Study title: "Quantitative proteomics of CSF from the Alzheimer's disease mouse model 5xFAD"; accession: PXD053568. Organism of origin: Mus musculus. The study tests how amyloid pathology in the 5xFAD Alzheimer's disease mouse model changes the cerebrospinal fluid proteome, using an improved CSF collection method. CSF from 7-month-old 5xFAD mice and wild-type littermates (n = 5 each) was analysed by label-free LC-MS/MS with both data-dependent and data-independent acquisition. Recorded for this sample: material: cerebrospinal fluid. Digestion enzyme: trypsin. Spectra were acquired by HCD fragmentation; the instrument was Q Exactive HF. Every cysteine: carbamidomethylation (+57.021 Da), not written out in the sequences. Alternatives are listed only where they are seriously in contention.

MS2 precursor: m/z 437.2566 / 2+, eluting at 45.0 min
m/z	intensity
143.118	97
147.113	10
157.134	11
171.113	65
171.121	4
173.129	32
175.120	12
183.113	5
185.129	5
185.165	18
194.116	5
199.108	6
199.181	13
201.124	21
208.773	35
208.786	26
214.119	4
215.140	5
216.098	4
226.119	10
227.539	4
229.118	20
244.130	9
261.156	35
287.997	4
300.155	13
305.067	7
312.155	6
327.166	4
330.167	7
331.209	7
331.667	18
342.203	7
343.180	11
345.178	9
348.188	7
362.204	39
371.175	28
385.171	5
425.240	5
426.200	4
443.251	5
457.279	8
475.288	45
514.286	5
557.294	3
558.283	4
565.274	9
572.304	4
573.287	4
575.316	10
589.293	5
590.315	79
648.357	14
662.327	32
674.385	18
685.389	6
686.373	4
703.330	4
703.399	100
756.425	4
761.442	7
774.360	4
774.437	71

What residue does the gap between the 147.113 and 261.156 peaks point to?
A difference of 114.043 is observed; it matches asparagine (N), residue mass 114.043.

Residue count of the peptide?
8 residues in total.

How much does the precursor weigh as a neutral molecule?
872.499 Da, obtained as 2 × (m/z − 1.00728).

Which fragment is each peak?
147.113,y1 +K
261.156,y2 +N
362.204,y3 +T
475.288,y4 +L
590.315,y5 +D
703.399,y6 +I
774.437,y7 +A
171.113,b2 +VA
244.130,y2-NH3
345.178,y3-NH3
457.279,y4-H2O
572.304,y5-H2O
573.287,y5-NH3
685.389,y6-H2O
686.373,y6-NH3
756.425,y7-H2O
143.118,a2
157.134,int. AI-CO
185.129,int. AI
201.124,int. ID-CO
215.140,int. LT
216.098,int. TN
229.118,int. ID
300.155,int. AID
312.155,int. DLT-H2O
330.167,int. DLT
342.203,int. IDL
443.251,int. IDLT

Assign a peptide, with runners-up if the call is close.
VAIDLTNK (0.99)

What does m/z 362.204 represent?
The peak at m/z 362.204 is assigned to y3, which represents the last 3 residues (TNK), charge 1+.

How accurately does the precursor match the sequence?
The calculated m/z comes out at 437.2556, for an error of +2.2 ppm.

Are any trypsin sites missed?
None.